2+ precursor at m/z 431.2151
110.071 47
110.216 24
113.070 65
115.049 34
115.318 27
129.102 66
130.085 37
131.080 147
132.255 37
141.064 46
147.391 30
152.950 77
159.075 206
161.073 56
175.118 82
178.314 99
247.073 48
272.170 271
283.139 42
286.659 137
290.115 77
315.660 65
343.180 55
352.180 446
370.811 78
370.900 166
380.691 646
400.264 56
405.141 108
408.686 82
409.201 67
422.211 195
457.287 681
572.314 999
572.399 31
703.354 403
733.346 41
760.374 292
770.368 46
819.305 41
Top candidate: TGMDGKPR (99%)
Modifications: none
Molecular formula: C34H60N12O12S
Theoretical neutral mass: 860.4174 Da
Error: -2.1 ppm
Share of listed intensity explained: 79%
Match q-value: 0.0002
Specificity: one end was not made by the enzyme
Ion assignments: 175.12 [y1], 272.17 [y2], 400.26 [y3], 457.29 [y4], 572.31 [y5], 286.66 [y5++], 703.35 [y6], 352.18 [y6++], 760.37 [y7], 380.69 [y7++], 159.08 [b2], 290.12 [b3], 405.14 [b4], 141.06 [b2-H2O], 131.08 [a2], 422.21 [parent-H2O++], 247.07 [internal MD]

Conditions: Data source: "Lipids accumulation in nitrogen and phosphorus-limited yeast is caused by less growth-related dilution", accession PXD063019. Organisms in this study: Yarrowia lipolytica and Rhodotorula toruloides. Digest: trypsin. Precursor fragmentation: HCD.